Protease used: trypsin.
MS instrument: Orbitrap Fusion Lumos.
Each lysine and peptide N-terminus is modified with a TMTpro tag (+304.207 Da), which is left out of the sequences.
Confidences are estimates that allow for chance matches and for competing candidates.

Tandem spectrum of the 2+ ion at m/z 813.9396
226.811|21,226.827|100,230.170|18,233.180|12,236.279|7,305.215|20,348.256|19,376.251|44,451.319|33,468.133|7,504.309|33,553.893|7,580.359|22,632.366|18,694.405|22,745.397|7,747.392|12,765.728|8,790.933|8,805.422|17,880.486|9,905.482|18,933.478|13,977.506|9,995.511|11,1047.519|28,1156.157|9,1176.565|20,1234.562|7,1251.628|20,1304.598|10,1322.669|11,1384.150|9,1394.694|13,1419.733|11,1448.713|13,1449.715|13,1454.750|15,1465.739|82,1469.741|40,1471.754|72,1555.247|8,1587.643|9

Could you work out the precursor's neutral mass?
1625.865 Da = 2 × (m/z − 1.00728).

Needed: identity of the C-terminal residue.
Residue: lysine (K).

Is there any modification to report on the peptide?
Yes, specifically formylation on S4.

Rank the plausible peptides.
AQQS(fo)WNEK (prob. 90%)

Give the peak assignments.
376.251: b1 | 451.319: y1 | 504.309: b2 | 1047.519: b6 | 580.359: y2 | 694.405: y3 | 1176.565: b7 | 1251.628: y7 | 305.215: whole tag | 348.256: a1 | 632.366: b3 | 905.482: a5 | 805.422: precursor-NH3++ | 933.478: b5 | 747.392: b4 | 995.511: y5 | 880.486: y4 | 977.506: y5-H2O

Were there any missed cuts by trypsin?
None.